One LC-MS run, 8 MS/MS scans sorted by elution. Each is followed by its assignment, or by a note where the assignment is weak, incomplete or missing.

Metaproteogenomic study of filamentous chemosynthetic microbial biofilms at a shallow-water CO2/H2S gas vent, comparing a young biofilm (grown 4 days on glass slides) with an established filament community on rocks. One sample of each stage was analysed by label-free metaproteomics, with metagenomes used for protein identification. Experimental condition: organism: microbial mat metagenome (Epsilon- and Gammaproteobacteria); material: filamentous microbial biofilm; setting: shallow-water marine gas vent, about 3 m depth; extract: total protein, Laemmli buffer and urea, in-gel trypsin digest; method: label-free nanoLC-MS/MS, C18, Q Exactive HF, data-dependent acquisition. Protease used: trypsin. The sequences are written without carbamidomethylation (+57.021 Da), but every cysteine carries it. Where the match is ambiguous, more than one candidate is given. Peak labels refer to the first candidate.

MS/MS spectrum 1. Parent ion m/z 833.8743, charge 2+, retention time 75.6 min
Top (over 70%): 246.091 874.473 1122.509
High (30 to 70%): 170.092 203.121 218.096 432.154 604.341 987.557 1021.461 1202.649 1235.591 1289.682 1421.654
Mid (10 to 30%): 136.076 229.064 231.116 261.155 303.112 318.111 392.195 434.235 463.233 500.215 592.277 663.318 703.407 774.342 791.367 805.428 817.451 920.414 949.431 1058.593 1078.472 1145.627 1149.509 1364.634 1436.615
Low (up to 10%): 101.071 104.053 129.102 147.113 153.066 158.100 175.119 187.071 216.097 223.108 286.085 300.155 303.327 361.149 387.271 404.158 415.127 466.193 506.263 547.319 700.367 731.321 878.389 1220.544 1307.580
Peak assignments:
| m/z | ion |
|---|---|
| 147.11 | y1 +K |
| 506.26 | y4 +LMD |
| 878.39 | y7 +NEE |
| 949.43 | y8 +A |
| 1078.47 | y9 +E |
| 1149.51 | y10 +A |
| 1220.54 | y11 +A |
| 1307.58 | y12 +S |
| 1436.62 | y13 +E |
| 231.12 | b2 +MV |
| 129.10 | y1-18 |
| 500.22 | b5-18 |
| 203.12 | a2 |
| 104.05 | imm(M) |
Top candidate: MVESAAEANEELMDK
Confidence in the match: 90%
Bond coverage: 9 of 14

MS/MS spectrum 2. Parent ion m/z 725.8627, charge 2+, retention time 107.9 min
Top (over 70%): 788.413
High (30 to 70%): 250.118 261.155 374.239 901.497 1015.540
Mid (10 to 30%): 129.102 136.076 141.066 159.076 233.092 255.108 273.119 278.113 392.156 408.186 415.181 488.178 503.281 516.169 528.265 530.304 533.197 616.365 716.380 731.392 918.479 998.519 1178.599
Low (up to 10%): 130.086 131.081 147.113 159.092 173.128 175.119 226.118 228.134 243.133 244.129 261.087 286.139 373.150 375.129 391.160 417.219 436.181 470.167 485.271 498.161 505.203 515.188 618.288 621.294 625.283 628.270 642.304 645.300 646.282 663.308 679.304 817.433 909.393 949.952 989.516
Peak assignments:
| m/z | ion |
|---|---|
| 147.11 | y1 +K |
| 261.16 | y2 +N |
| 374.24 | y3 +L |
| 503.28 | y4 +Q[Deamidated] |
| 616.37 | y5 +L |
| 731.39 | y6 +D |
| 788.41 | y7 +G |
| 901.50 | y8 +L |
| 1015.54 | y9 +N |
| 1178.60 | y10 +Y |
| 159.08 | b2 +GT |
| 273.12 | b3 +N |
| 436.18 | b4 +Y |
| 663.31 | b6 +NL |
| 129.10 | y1-18 |
| 130.09 | y1-17 |
| 244.13 | y2-17 |
| 485.27 | y4-18 |
| 998.52 | y9-17 |
| 141.07 | b2-18 |
| 255.11 | b3-18 |
| 533.20 | b5-17 |
| 645.30 | b6-18 |
| 646.28 | b6-17 |
| 131.08 | a2 |
| 408.19 | a4 |
| 228.13 | int(NL) |
| 243.13 | int(LQ[Deamidated]) |
| 250.12 | int(NY-28) |
| 278.11 | int(NY) |
| 286.14 | int(LGD) |
| 392.16 | int(NYN) |
| 415.18 | int(GDLQ[Deamidated]) |
| 136.08 | imm(Y) |
Top candidate: GTNYNLGDLQ[Deamidated]LNK
Confidence in the match: 99%
Bond coverage: 11 of 12

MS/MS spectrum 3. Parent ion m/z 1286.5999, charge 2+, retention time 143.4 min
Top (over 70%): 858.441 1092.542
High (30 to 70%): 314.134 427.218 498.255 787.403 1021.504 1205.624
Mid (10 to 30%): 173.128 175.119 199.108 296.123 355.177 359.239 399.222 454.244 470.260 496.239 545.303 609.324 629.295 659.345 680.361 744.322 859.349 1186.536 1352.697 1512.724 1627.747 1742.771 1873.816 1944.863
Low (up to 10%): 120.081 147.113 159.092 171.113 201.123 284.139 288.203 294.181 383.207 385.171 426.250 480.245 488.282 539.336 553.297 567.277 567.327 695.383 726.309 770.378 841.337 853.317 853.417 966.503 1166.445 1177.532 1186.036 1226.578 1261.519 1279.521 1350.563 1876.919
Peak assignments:
| m/z | ion |
|---|---|
| 175.12 | y1 +R |
| 288.20 | y2 +L |
| 359.24 | y3 +A |
| 488.28 | y4 +E |
| 545.30 | y5 +G |
| 659.35 | y6 +N |
| 787.40 | y7 +Q |
| 858.44 | y8 +A |
| 1021.50 | y9 +Y |
| 1092.54 | y10 +A |
| 1186.04 | y21^2 |
| 201.12 | b2 +SI |
| 770.38 | y7-17 |
| 1177.53 | y21-17^2 |
| 173.13 | a2 |
| 399.22 | int(VDLA) |
| 120.08 | imm(F) |
| 1186.54 | y21^2 M+1 |
Top candidate: SIPVDLAM[Oxidation]DDCFVAYAQNGEALR at M+1
Confidence in the match: 98%
Bond coverage: 11 of 22

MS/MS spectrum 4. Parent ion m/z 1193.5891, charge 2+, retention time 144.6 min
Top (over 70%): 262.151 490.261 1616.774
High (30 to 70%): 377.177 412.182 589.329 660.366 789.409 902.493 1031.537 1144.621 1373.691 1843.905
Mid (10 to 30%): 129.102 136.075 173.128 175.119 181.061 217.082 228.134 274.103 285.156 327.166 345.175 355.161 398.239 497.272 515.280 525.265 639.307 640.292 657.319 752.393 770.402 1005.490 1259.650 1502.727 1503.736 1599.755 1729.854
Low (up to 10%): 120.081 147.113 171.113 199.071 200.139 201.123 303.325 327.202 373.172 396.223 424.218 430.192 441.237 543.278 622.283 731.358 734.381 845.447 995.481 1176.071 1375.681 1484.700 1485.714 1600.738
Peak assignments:
| m/z | ion |
|---|---|
| 175.12 | y1 +R |
| 262.15 | y2 +S |
| 377.18 | y3 +D |
| 490.26 | y4 +L |
| 902.49 | y8 |
| 1031.54 | y9 +E |
| 1144.62 | y10 +L |
| 1259.65 | y11 +D |
| 1373.69 | y12 +N |
| 1502.73 | y13 +E |
| 1616.77 | y14 +N |
| 1729.85 | y15 +I |
| 1843.91 | y16 +N |
| 217.08 | b2 +ES |
| 274.10 | b3 +G |
| 373.17 | b4 +V |
| 430.19 | b5 +G |
| 543.28 | b6 +L |
| 657.32 | b7 +N |
| 770.40 | b8 +I |
| 1485.71 | y13-17 |
| 1599.76 | y14-17 |
| 199.07 | b2-18 |
| 355.16 | b4-18 |
| 412.18 | b5-18 |
| 525.27 | b6-18 |
| 639.31 | b7-18 |
| 640.29 | b7-17 |
| 752.39 | b8-18 |
| 995.48 | b10-18 |
| 345.18 | a4 |
| 515.28 | a6 |
| 171.11 | int(GL) |
| 200.14 | int(LN-28) |
| 228.13 | int(LN) |
| 285.16 | int(GLN) |
| 327.20 | int(GVGL) |
| 398.24 | int(GLNI) |
| 1503.74 | y13 M+1 |
Top candidate: ESGVGLNINENDLEVEAILDSR
Confidence in the match: 99%
Bond coverage: 17 of 21

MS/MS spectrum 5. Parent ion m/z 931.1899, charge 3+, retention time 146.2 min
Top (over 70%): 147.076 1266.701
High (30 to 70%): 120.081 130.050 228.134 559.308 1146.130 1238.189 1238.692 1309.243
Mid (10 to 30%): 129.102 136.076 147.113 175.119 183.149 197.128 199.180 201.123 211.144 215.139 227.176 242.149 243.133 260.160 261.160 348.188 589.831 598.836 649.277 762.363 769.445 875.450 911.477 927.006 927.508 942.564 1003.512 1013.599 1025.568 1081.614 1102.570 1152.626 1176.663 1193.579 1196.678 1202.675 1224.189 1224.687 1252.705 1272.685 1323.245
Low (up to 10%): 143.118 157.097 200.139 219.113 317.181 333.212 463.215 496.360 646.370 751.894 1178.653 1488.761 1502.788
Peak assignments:
| m/z | ion |
|---|---|
| 147.08 | y1 +Q |
| 260.16 | y2 +I |
| 317.18 | y3 +G |
| 227.18 | b2 +II |
| 496.36 | b4 +LR |
| 598.84 | b12^2 |
| 927.01 | b19^2 |
| 1081.61 | b22^2 +PVL |
| 1146.13 | b23^2 +E |
| 1202.68 | b24^2 +L |
| 1238.19 | b25^2 +A |
| 1266.70 | b26^2 +G |
| 1323.25 | b27^2 +I |
| 130.05 | y1-17 |
| 242.15 | y2-18 |
| 243.13 | y2-17 |
| 1178.65 | b12-18 |
| 589.83 | b12-18^2 |
| 646.37 | b13-18^2 |
| 199.18 | a2 |
| 197.13 | int(PV) |
| 215.14 | int(TI) |
| 927.51 | b19^2 M+1 |
| 1238.69 | b25^2 M+1 |
Top candidate: IILRPASEGTGTIAGGAMRPVLELAGIQ
Confidence in the match: 90%
Bond coverage: 10 of 27

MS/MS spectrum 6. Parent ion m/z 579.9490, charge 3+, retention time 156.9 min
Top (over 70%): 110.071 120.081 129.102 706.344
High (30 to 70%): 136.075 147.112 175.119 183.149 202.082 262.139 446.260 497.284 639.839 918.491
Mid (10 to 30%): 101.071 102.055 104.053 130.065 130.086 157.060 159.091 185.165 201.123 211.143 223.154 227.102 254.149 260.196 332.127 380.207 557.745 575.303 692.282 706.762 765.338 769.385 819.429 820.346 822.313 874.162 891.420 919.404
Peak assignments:
| m/z | ion |
|---|---|
| 147.11 | y1 +K |
| 575.30 | y5 |
| 706.34 | y6 +M |
| 819.43 | y7 +I |
| 918.49 | y8 +V |
| 202.08 | b2 +SN |
| 692.28 | b6 |
| 820.35 | b7 +Q |
| 919.40 | b8 +V |
| 129.10 | y1-18 |
| 130.09 | y1-17 |
| 891.42 | a8 |
| 101.07 | imm(Q) |
| 102.06 | imm(E) |
| 104.05 | imm(M) |
Top candidate: SNEEPLQVIMDAIEK + a sodium ion in place of a proton (+21.982 Da) (site open)
Confidence in the match: 90%

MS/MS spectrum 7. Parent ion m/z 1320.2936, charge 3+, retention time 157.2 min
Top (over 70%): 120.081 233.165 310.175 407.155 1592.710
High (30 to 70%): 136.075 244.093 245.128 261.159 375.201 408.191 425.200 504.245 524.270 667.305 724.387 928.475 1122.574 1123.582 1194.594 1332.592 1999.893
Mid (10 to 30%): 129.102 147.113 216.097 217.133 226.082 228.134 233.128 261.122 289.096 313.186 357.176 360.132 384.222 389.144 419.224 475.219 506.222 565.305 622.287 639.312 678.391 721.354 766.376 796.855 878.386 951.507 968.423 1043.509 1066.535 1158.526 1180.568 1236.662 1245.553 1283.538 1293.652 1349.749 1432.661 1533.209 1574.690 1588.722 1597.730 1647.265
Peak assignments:
| m/z | ion |
|---|---|
| 147.11 | y1 +K |
| 310.18 | y2 +Y |
| 425.20 | y3 +D |
| 524.27 | y4 +V |
| 724.39 | y6 +SI |
| 928.48 | y8 +GF |
| 1043.51 | y9 +D |
| 1158.53 | y10 +D |
| 1245.55 | y11 +S |
| 1332.59 | y12 +S |
| 1592.71 | y14 +PY |
| 796.86 | y14^2 |
| 878.39 | y15^2 +Y |
| 1999.89 | y17 +PF |
| 261.16 | b2 +FL |
| 375.20 | b3 +N |
| 504.25 | b4 +E |
| 667.31 | b5 +Y |
| 766.38 | b6 +V |
| 129.10 | y1-18 |
| 1574.69 | y14-18 |
| 233.17 | a2 |
| 639.31 | a5 |
| 216.10 | int(NT) |
| 217.13 | int(PF-28) |
| 226.08 | int(NE-18) |
| 228.13 | int(LN) |
| 233.13 | int(YP-28) |
| 244.09 | int(NE) |
| 245.13 | int(PF) |
| 261.12 | int(YP) |
| 357.18 | int(LNE) |
| 389.14 | int(NEY-18) |
| 407.16 | int(NEY) |
| 408.19 | int(PFY) |
| 506.22 | int(NEYV) |
| 120.08 | imm(F) |
| 136.08 | imm(Y) |
Top candidate: FLNEYVQNCINTVHILPFYPYSSDDGFSIVDYK at M+1
Confidence in the match: 30%
Next best: FLNEYVQN[Deamidated]CINTVHILPFYPYSSDDGFSIVDYK (30%); FLNEYVQNCIN[Deamidated]TVHILPFYPYSSDDGFSIVDYK (25%)

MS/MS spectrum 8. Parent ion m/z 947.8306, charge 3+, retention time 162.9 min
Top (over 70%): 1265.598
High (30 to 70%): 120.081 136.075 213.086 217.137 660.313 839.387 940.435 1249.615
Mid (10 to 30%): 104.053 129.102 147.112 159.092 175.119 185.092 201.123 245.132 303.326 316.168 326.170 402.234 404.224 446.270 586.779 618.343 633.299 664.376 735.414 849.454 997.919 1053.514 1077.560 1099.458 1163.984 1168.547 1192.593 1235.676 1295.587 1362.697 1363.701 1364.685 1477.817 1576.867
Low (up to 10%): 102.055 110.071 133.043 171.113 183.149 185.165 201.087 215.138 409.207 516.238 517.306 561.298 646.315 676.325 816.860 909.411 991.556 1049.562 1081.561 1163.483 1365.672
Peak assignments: no ion series assigned
Top candidate: unidentified